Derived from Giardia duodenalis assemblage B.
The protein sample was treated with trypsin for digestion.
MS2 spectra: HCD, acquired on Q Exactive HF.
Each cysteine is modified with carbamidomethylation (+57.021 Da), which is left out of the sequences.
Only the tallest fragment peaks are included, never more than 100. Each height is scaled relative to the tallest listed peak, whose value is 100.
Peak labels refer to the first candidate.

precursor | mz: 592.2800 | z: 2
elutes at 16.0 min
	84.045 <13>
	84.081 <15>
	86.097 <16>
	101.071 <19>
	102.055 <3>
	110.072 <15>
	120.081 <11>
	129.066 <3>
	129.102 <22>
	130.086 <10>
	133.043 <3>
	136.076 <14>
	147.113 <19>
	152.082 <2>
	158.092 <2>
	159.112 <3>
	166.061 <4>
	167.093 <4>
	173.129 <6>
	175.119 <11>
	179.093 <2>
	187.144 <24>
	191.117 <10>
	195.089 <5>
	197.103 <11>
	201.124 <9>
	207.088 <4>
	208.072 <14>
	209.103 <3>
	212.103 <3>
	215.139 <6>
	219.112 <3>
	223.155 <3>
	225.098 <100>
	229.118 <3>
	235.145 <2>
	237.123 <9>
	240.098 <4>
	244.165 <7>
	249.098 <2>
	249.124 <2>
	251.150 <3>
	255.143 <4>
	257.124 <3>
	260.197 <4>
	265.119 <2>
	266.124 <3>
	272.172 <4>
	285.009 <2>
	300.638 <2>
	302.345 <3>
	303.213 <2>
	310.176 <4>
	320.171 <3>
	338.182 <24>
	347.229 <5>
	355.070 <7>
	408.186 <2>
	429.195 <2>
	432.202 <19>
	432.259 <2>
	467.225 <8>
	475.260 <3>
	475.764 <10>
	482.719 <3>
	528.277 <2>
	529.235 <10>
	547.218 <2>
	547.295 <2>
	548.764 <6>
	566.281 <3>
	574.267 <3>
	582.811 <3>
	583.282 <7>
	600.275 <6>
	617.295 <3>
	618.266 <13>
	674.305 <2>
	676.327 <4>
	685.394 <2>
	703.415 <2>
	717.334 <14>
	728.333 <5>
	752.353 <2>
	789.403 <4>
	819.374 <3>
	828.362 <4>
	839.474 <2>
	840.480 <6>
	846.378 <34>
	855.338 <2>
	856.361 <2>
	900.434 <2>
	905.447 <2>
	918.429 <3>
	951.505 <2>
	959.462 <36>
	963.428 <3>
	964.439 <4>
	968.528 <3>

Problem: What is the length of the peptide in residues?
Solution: Length: 10 residues.

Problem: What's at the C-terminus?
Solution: Arginine (R)

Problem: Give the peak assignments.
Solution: 175.119: y1 +R, 272.172: y2 +P, 432.202: y3 +C, 618.266: y5 +AD, 717.334: y6 +V, 846.378: y7 +E, 959.462: y8 +I, 548.764: y9^2+ +H, 225.098: b2 +SH, 338.182: b3 +I, 467.225: b4 +E, 752.353: b7 +VAD, 158.092: y1-NH3, 255.143: y2-NH3, 828.362: y7-H2O, 207.088: b2-H2O, 320.171: b3-H2O, 197.103: a2, 201.124: internal EV-CO, 223.155: internal HI-CO, 229.118: internal EV, 251.150: internal HI, 84.045: imm. E-H2O, 86.097: imm. L/I, 102.055: imm. E, 110.072: imm. H, 133.043: imm. C(cam)

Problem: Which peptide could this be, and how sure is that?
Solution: SHIEVADCPR
Certainty: near certain
Competing matches: none close

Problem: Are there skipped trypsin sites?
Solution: Count: 0.

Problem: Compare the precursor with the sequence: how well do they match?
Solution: The m/z calculates to 592.2799, so the error is +0.2 ppm.

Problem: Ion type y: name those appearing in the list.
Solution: y1, y2, y3, y5, y6, y7, y8 and y9.

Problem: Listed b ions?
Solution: b2, b3, b4 and b7.